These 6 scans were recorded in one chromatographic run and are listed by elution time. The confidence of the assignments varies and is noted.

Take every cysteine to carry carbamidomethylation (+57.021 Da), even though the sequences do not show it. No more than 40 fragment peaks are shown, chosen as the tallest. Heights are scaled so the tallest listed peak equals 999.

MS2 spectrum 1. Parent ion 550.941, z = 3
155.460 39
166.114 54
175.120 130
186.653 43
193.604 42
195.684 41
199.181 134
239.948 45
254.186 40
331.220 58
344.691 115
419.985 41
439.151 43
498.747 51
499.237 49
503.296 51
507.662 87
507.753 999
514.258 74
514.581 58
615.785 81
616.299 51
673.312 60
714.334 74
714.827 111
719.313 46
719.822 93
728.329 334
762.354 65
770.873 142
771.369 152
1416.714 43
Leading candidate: unidentified
Precursor neutral mass: 1649.801 Da

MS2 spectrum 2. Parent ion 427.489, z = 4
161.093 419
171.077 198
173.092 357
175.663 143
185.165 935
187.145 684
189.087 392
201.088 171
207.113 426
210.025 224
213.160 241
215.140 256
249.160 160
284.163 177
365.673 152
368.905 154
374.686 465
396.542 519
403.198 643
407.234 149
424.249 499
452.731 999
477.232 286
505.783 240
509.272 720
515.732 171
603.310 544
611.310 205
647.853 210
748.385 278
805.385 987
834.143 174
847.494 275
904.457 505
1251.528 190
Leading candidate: unknown
Precursor neutral mass: 1705.927 Da

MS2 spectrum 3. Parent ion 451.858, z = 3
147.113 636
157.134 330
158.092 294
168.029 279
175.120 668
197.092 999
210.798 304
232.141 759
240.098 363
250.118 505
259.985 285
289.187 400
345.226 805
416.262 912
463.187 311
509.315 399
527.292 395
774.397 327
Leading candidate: not identified
Precursor neutral mass: 1352.552 Da

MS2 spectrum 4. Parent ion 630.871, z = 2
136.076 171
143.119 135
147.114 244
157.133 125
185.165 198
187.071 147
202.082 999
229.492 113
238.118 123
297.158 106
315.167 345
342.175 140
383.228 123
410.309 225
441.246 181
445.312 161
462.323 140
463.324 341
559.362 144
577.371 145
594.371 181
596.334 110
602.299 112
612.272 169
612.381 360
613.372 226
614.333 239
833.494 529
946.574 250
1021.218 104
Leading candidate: SNLIVNNIVFK
Chance of being right: 80%
Precursor neutral mass: 1259.727 Da
Assigned peaks: y1 (147.114); b2 (202.082); b3-H2O (297.158); b3 (315.167); internal NNI (342.175); internal IVNN (441.246); y7 (833.494); y8 (946.574)

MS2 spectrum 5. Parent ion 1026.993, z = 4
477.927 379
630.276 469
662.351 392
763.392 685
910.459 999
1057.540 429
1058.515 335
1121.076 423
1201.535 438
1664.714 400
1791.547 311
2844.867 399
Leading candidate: ENEDIENKGETLILGDNKIDVMNSNDFFFTTNSNVK
Chance of being right: 60%
Precursor neutral mass: 4103.943 Da
Assigned peaks: b11 2+ (630.276); y6 (662.351); y7 (763.392); y8 (910.459); y9 (1057.540)

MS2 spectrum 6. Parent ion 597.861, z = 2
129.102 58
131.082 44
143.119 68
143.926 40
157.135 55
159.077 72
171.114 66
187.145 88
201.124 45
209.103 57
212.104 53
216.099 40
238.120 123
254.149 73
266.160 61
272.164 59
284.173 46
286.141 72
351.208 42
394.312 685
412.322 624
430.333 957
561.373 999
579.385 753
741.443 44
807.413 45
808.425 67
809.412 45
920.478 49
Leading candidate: no peptide assigned
Precursor neutral mass: 1193.707 Da

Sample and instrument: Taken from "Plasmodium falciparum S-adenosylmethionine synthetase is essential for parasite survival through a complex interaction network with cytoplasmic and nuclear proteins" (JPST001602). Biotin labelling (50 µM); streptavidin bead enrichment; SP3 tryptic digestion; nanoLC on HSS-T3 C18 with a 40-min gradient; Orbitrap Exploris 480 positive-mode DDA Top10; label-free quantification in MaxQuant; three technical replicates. Recorded for this sample: organism: Plasmodium falciparum; strain: NF54; extract: streptavidin pull-down of biotinylated proteins; method: nanoLC-MS/MS Orbitrap Exploris 480 DDA positive mode. Proteolysis: trypsin. The fragments were produced by HCD.